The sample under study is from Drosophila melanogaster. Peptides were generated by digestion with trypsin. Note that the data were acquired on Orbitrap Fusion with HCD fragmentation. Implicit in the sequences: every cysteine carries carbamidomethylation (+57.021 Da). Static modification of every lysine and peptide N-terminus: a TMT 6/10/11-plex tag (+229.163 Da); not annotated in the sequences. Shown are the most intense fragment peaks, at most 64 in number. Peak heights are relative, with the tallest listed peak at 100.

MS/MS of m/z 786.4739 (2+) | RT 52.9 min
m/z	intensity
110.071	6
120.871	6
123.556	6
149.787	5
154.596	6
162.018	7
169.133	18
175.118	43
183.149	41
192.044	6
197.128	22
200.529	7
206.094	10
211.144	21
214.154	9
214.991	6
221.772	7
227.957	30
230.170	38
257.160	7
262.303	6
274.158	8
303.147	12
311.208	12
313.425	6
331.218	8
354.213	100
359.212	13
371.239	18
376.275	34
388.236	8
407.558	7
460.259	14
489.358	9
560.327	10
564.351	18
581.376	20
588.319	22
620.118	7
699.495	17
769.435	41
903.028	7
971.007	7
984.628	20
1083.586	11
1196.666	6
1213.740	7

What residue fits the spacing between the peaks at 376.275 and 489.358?
A residue mass of 113.084, that of leucine or isoleucine (L/I), matches the observed gap of 113.083.

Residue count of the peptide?
The peptide has 10 residues.

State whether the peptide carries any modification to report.
None.

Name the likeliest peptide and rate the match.
ETQPTSPLIK, probability 0.99

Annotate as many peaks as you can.
| m/z | ion |
|---|---|
| 230.170 | cleaved tag |
| 376.275 | y1 |
| 588.319 | b3 |
| 984.628 | y7 |
| 699.495 | y4 |
| 460.259 | b2 |
| 359.212 | b1 |
| 1083.586 | b8 |
| 560.327 | a3 |
| 489.358 | y2 |
| 331.218 | a1 |
| 1213.740 | y9 |
| 1196.666 | b9 |